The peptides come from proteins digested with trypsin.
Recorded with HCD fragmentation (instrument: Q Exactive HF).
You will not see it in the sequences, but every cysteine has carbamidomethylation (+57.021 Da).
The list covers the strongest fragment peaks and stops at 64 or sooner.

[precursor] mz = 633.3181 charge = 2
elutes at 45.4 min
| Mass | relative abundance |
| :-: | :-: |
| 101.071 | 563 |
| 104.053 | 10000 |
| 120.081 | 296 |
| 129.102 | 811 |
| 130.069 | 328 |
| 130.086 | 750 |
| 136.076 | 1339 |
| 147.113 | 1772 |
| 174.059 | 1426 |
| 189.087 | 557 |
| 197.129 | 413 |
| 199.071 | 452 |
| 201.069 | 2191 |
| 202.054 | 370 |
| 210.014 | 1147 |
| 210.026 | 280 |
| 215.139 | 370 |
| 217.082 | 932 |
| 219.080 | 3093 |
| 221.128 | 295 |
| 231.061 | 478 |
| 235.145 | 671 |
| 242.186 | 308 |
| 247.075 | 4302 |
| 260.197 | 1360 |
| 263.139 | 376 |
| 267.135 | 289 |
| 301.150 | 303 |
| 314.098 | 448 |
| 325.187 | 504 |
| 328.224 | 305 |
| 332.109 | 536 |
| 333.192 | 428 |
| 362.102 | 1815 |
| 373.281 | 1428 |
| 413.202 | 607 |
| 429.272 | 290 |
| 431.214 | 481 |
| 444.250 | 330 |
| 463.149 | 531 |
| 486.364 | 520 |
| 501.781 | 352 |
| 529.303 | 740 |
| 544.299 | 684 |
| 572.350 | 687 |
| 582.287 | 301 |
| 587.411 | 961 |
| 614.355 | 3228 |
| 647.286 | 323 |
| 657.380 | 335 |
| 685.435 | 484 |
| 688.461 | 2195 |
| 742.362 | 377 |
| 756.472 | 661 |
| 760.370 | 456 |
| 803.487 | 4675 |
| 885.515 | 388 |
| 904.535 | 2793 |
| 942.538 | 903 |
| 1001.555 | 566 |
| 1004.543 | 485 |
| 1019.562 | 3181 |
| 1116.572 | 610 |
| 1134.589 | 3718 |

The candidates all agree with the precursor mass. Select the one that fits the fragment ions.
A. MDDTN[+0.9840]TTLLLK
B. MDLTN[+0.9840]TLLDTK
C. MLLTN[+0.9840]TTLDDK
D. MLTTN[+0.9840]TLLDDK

A, namely MDDTN[+0.9840]TTLLLK. Matched b and y ions stand at 13 for A, 4 for B, 2 for C and 2 for D.

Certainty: 99%
Fragment ions: 147.113: y1 | 260.197: y2 | 373.281: y3 | 486.364: y4 | 587.411: y5 | 688.461: y6 | 803.487: y7 | 904.535: y8 | 1019.562: y9 | 1134.589: y10 | 247.075: b2 | 362.102: b3 | 463.149: b4 | 129.102: y1-18 | 130.086: y1-17 | 242.186: y2-18 | 1001.555: y9-18 | 1116.572: y10-18 | 219.080: a2 | 189.087: int. DT-28 | 197.129: int. TL-18 | 199.071: int. DT-18 | 215.139: int. TL | 217.082: int. DT | 231.061: int. DD | 314.098: int. DDT-18 | 328.224: int. TLL | 332.109: int. DDT | 429.272: int. TTLL | 431.214: int. N[+0.9840]TTL | 104.053: immonium M